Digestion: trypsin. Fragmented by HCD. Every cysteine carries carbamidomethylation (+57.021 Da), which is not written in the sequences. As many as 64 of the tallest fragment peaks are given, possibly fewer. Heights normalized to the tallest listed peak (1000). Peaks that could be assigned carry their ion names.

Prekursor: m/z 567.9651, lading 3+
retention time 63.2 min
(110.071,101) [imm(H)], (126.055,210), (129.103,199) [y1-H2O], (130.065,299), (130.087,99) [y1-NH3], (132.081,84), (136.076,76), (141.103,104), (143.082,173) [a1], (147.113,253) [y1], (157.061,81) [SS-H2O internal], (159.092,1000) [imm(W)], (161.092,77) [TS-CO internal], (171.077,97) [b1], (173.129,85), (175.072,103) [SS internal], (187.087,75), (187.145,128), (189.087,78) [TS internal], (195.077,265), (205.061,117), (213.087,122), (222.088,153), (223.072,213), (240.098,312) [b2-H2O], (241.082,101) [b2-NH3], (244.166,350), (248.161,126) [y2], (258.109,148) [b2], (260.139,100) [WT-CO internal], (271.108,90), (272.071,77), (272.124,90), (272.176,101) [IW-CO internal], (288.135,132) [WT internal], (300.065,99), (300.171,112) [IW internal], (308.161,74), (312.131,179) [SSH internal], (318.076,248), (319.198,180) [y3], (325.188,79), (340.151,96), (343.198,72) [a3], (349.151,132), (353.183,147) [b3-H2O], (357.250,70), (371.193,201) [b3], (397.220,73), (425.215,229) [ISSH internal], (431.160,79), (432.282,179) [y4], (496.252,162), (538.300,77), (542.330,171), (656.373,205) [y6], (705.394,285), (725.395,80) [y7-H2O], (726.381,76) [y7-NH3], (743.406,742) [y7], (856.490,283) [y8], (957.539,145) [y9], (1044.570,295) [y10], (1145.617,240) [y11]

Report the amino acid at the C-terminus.
Residue: lysine (K).

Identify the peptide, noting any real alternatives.
[+42.0106]-QSIWTSTISSHLATK (secure, 99%)

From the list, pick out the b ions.
b1, b2 and b3.

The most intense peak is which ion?
The peak at m/z 159.092 is imm(W): the immonium ion of tryptophan.

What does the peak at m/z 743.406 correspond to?
m/z 743.406 represents y7, namely the last 7 residues (SSHLATK), charge 1+.

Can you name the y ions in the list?
y1, y2, y3, y4, y6, y7, y8, y9, y10 and y11.